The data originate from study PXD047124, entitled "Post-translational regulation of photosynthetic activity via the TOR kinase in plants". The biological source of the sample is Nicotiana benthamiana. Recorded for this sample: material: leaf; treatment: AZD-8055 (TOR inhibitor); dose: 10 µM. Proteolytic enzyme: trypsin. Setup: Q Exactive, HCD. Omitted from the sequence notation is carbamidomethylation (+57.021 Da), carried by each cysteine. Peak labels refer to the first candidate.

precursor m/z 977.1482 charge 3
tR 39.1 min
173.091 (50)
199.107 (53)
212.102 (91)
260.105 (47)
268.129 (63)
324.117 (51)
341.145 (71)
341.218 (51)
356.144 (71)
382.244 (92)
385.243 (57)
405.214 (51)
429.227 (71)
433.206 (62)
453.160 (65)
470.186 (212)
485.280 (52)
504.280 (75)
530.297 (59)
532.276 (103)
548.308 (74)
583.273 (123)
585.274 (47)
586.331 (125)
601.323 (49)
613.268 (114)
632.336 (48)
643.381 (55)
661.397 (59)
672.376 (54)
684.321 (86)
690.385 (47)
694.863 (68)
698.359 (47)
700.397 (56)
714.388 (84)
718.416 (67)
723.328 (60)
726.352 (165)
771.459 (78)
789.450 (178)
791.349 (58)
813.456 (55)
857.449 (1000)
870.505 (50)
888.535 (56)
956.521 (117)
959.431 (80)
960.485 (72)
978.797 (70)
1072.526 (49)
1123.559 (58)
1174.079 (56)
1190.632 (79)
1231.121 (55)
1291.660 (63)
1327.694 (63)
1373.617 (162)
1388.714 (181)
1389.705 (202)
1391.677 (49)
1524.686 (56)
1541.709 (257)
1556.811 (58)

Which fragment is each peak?
382.244	y3
632.336	y5
857.449	y8
429.227	y8^2
956.521	y9
1190.632	y11
1291.660	y12
1388.714	y13
694.863	y13^2
1556.811	y15
1123.559	y21^2
1174.079	y22^2
212.102	b2
341.145	b3
470.186	b4
583.273	b5
684.321	b6
1373.617	b12
1541.709	b14
324.117	b3-NH3
453.160	b4-NH3
723.328	b7-H2O
1524.686	b14-NH3
199.107	int PT
356.144	int PEE
433.206	int PTSF
532.276	int PTSFV
613.268	int PGASYH

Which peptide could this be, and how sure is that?
NPEEITGPYKEDPAPTSFVPGASYHLL
Estimated probability: 99%